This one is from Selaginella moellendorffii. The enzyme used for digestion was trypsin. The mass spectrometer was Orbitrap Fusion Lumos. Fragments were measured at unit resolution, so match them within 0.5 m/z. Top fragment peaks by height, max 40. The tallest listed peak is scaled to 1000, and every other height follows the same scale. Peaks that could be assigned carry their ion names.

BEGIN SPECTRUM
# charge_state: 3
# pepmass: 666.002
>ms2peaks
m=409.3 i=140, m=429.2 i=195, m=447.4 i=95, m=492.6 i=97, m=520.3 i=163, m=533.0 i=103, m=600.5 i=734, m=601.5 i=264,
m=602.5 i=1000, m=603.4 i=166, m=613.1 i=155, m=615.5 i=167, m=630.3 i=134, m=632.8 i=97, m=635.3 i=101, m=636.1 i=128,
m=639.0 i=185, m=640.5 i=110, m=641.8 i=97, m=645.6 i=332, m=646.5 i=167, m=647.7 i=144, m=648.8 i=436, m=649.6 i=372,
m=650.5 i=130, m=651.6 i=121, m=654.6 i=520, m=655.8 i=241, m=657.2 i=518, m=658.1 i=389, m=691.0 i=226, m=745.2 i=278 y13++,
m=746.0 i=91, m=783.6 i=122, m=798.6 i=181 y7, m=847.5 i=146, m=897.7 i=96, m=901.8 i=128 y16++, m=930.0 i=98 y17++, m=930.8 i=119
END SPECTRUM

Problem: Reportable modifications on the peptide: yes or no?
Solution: The answer is no.

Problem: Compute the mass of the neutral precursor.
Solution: Multiplying (m/z − 1.00728) by 3 gives a neutral mass of 1994.984 Da.

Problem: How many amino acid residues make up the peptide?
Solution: Peptide length = 18 residues.

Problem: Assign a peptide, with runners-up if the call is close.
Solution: HGAQIFEQTSVVQHEGTK
Conf.: 99%